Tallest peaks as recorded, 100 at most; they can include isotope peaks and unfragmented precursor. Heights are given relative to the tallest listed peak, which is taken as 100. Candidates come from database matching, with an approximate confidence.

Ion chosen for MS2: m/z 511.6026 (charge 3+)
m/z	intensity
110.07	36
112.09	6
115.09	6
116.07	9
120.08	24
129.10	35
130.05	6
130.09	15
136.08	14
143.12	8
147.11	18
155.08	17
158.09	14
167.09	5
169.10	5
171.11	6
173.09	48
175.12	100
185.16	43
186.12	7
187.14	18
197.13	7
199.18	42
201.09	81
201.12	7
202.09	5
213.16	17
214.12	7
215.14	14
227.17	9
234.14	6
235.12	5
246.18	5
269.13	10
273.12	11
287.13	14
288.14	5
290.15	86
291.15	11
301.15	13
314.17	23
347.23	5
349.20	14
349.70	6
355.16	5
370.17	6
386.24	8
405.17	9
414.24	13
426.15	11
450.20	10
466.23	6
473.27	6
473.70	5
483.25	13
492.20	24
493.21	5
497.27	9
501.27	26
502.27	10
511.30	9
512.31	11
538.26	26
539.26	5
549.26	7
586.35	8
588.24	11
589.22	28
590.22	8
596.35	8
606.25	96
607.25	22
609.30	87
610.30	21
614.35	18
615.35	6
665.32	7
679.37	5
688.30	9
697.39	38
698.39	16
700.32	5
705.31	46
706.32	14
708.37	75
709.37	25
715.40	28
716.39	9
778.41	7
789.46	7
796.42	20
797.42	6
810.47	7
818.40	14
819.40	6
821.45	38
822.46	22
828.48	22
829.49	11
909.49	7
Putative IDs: {"KGDISITLVNSDDR": "secure"}
Modified residues: none | Elemental formula: C63H109N19O25 | Calculated mass: 1531.7842 Da | Error: +1.2 ppm | Matched intensity: 44% | Backbone bonds with an ion: 12 of 13 | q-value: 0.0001 | Source protein: Putative oxidoreductase YgfK (ygfK, Q8XD75) | Residues: 874-887 | Measured neutral mass: 1531.786 Da | Order not shown by the fragments: K1-G2
Matched peaks: 175.12 = y1, 290.15 = y2, 405.17 = y3, 492.20 = y4, 606.25 = y5, 705.31 = y6, 818.40 = y7, 186.12 = b2, 301.15 = b3, 414.24 = b4, 501.27 = b5, 614.35 = b6, 715.40 = b7, 828.48 = b8, 158.09 = y1-NH3, 273.12 = y2-NH3, 588.24 = y5-H2O, 589.22 = y5-NH3, 688.30 = y6-NH3, 169.10 = b2-NH3, 483.25 = b5-H2O, 596.35 = b6-H2O, 697.39 = b7-H2O, 349.20 = b7-H2O^2, 810.47 = b8-H2O, 473.27 = a5, 586.35 = a6, 112.09 = Imm-R-NH3, 291.15 = y2 13C, 349.70 = b7-H2O^2 13C, 493.21 = y4 13C, 502.27 = b5 13C, 590.22 = y5-NH3 13C, 607.25 = y5 13C, 698.39 = b7-H2O 13C, 706.32 = y6 13C, 716.39 = b7 13C, 819.40 = y7 13C, 829.49 = b8 13C
Likely co-fragmented peptide: AEIVASFER (2+), giving 201.09 = b2, 314.17 = b3, 538.26 = y4, 609.30 = y5, 708.37 = y6, 821.45 = y7

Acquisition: This one is from Escherichia coli. The digesting enzyme was trypsin. Which instrument and fragmentation? Q Exactive and HCD.